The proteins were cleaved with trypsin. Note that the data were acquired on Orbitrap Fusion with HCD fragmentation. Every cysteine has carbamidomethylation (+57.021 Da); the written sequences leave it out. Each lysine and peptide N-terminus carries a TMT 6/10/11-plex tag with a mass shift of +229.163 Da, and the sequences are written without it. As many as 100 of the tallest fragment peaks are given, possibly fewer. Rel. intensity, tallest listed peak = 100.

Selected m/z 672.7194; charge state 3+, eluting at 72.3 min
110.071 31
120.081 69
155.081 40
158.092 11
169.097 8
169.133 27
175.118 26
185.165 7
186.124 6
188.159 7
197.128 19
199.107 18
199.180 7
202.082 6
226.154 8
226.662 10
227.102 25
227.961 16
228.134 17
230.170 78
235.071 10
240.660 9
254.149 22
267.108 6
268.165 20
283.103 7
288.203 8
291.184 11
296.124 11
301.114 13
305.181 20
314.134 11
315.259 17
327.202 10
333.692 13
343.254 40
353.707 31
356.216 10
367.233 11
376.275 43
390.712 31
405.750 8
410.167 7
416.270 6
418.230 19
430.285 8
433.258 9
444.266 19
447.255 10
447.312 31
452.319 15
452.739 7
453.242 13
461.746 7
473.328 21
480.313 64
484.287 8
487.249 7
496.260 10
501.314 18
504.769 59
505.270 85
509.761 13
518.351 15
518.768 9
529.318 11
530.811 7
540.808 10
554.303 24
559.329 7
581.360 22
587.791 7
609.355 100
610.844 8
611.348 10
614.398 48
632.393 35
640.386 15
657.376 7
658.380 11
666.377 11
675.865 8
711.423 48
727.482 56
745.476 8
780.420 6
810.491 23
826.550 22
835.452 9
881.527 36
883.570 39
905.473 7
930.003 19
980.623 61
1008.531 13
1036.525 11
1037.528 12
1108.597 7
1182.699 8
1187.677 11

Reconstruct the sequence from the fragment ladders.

The neutral mass is 2015.136 Da for the 3+ precursor at m/z 672.7194.

y series, read from the C-terminus, beginning at water plus a proton (19.018):
y1 175.118: +156.100 = R
y2 288.203: +113.085 = L/I
y4 501.314: +213.111 = possibly G + R, or N + V (order not shown)
y5 614.398: +113.084 = L/I
y6 727.482: +113.084 = L/I
y7 826.550: +99.068 = V
y8 883.570: +57.020 = G
y9 980.623: +97.053 = P
End of the y ladder to MH+: 1035.52 = a gap (residues unknown)

The b-ion series, read from the N-terminus, with a start of 1.007 (one proton):
b1 343.254: +342.247 = L/I with the terminal +229.16
b2 480.313: +137.059 = H
b3 609.355: +129.042 = E
b5 835.452: +226.097 = possibly E + P (order not shown)
b7 1036.525: +201.073 = possibly N + S (order not shown)

The steps fix LHE<226.097><201.073>PGVLL<213.111>LR, where a mass stands for residues that they leave open. I and L are not distinguished.

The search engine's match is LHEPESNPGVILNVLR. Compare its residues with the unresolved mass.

Gap 226.097 -> PE (226.095)
Gap 201.073 -> SN (201.075)
Gap 213.111 -> NV (213.111)
Whole peptide: calculated 2015.137 Da, measured 2015.136.

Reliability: confident
Interpreted peaks: 110.071 -> imm H | 158.092 -> y1-NH3+ | 175.118 -> y1+ | 230.170 -> tag ion | 240.660 -> b2++ | 254.149 -> int PGV | 288.203 -> y2+ | 296.124 -> int PES-H2O | 305.181 -> b3++ | 314.134 -> int PES | 315.259 -> a1+ | 327.202 -> int LNV | 343.254 -> b1+ | 353.707 -> b4++ | 367.233 -> int PGVI | 418.230 -> b5++ | 452.319 -> a2+ | 452.739 -> b6-H2O++ | 461.746 -> b6++ | 480.313 -> b2+ | 484.287 -> y4-NH3+ | 501.314 -> y4+ | 509.761 -> b7-H2O++ | 518.768 -> b7++ | 581.360 -> a3+ | 609.355 -> b3+ | 614.398 -> y5+ | 727.482 -> y6+ | 826.550 -> y7+ | 835.452 -> b5+ | 883.570 -> y8+ | 980.623 -> y9+ | 1008.531 -> a7+ | 1036.525 -> b7+ | 1037.528 -> b7+ iso1